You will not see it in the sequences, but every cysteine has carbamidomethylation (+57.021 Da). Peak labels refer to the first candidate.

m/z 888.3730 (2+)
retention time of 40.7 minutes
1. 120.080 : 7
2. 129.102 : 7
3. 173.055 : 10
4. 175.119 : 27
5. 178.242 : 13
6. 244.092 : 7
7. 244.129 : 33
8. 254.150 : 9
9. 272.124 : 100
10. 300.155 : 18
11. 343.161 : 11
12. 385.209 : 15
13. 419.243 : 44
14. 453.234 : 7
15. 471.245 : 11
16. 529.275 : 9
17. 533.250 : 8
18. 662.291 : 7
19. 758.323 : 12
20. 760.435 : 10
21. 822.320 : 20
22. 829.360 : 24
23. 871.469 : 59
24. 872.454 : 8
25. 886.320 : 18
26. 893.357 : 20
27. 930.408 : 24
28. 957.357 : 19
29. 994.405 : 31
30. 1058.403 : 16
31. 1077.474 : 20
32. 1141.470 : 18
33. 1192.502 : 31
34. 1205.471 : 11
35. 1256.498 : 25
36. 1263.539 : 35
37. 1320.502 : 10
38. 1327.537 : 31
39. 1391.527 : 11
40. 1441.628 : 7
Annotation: 120.080: imm F | 173.055: b2 | 175.119: y1 | 244.129: a3 | 272.124: b3 | 300.155: int IAD | 385.209: b4 | 533.250: y4-CH4SO | 662.291: y5-CH4SO | 822.320: y6-CH4SO | 886.320: y6 | 893.357: y7-CH4SO | 957.357: y7 | 994.405: y8-CH4SO | 1058.403: y8 | 1141.470: y9-CH4SO | 1205.471: y9 | 1256.498: y10-CH4SO | 1320.502: y10 | 1327.537: y11-CH4SO | 1391.527: y11
Possible identities:
#1 DGVIADFTACEQM(ox)M(ox)R - near certain
Mods: oxidation on M13 and oxidation on M14 | Share of listed intensity explained: 57% | Backbone bonds with an ion: 9 of 14 | Species: Prevotella intermedia | Neutral mass: 1774.731 Da

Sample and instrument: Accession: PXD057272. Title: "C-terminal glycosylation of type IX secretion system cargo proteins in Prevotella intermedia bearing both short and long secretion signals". Source organism: Prevotella intermedia ATCC 25611 = DSM 20706. Anaerobic culture 24 h; membrane, vesicle and culture fluid fractions; partial TFMS deglycosylation; SDS-PAGE into 12 gel segments, in-gel trypsin digestion; nanoLC-MS/MS on Orbitrap Fusion Lumos with FAIMS (-25/-45 V), HCD and targeted CID. Recorded for this sample: strain: ATCC 25611; medium: brain-heart infusion and tryptic soy broth with hemin, vitamin K and cysteine; time: 24 h growth. Cleavage enzyme: trypsin. Acquisition instrument: Orbitrap Fusion Lumos.